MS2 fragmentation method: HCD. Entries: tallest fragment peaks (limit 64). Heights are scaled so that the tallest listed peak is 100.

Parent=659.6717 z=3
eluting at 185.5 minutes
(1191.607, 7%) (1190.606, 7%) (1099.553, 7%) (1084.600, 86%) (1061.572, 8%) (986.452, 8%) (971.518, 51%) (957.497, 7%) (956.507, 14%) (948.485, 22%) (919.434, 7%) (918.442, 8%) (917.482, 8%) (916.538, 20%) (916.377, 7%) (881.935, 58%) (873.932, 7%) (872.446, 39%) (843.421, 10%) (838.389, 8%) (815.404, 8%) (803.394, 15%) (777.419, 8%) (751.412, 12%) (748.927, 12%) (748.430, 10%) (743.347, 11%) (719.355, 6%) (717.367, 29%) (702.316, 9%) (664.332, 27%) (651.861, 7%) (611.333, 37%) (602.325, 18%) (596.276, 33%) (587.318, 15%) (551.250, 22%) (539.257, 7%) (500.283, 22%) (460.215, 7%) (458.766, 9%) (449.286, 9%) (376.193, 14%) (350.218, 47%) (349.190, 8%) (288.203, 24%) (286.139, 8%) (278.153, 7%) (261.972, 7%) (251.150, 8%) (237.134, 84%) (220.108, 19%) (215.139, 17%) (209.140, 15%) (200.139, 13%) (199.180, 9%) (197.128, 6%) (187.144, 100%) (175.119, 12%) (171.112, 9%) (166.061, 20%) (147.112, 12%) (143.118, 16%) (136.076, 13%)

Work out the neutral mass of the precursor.
1975.993 Da = 3 × (m/z − 1.00728).

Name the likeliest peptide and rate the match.
TISANGDKEIGNIISDAMK (high, 99%)

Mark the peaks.
y1 +K at 147.112 | y2 +M at 278.153 | y3 +A at 349.190 | y5 +SD at 551.250 | y6 +I at 664.332 | y7 +I at 777.419 | y9 +GN at 948.485 | y10 +I at 1061.572 | y11 +E at 1190.606 | y13 2+ +DK at 717.367 | y17 2+ at 881.935 | b2 +TI at 215.139 | b2-H2O at 197.128 | a2 at 187.144 | y11 13C at 1191.607

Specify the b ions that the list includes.
b2.

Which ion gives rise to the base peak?
Peak at m/z 187.144, assigned a2: the first 2 residues (TI), charge 1+, minus CO.

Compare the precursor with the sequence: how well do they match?
The expected m/z is 659.6701, making the error +2.4 ppm.

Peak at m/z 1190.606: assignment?
The peak at m/z 1190.606 is y11: the last 11 residues (EIGNIISDAMK), charge 1+.